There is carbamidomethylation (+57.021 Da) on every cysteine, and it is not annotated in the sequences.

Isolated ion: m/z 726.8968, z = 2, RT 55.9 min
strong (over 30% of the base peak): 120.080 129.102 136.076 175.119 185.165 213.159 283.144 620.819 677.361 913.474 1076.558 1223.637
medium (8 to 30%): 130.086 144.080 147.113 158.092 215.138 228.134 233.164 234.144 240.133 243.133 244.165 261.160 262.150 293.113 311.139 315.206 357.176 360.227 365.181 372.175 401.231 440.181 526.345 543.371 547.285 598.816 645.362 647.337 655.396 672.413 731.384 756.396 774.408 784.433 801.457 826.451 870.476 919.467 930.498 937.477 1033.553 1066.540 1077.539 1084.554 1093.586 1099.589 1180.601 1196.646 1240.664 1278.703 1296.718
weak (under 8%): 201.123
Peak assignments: y1 +R (175.119), y4 +LVR (543.371), y5 +E (672.413), y6 +E (801.457), y6²⁺ (401.231), y7 +E (930.498), y8²⁺ +Y (547.285), y9²⁺ +F (620.819), y10²⁺ +L (677.361), b2 +VL (213.159), b3 +F (360.227), y1-NH3 (158.092), y4-NH3 (526.345), y6-NH3 (784.433), y7-NH3 (913.474), a2 (185.165), internal EL-CO (215.138), internal LF-CO (233.164), internal EL (243.133), internal LF (261.160), internal FY-CO (283.144), internal YE (293.113), internal FY (311.139), internal EEL (372.175), internal FYE (440.181), Imm-F (120.080), Imm-Y (136.076)
Possible identities: {"VLFYEEELVRR": "high, 99%"}
Precursor error: +1.2 ppm
Bonds covered: 8 of 10
Protein match: Serine/threonine-protein kinase MRCK beta (CDC42BPB, Q9Y5S2)
Taxon: Homo sapiens
Neutral mass: 1451.779 Da

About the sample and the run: This one is from Homo sapiens. Sample details: clinical group: histologically normal; time: fetal; material: gut; extract: basic reversed-phase peptide fractionation; method: basic reversed-phase fractionation, LTQ Orbitrap Elite; fraction: 20. For digestion, trypsin was used. Spectra were acquired by HCD fragmentation.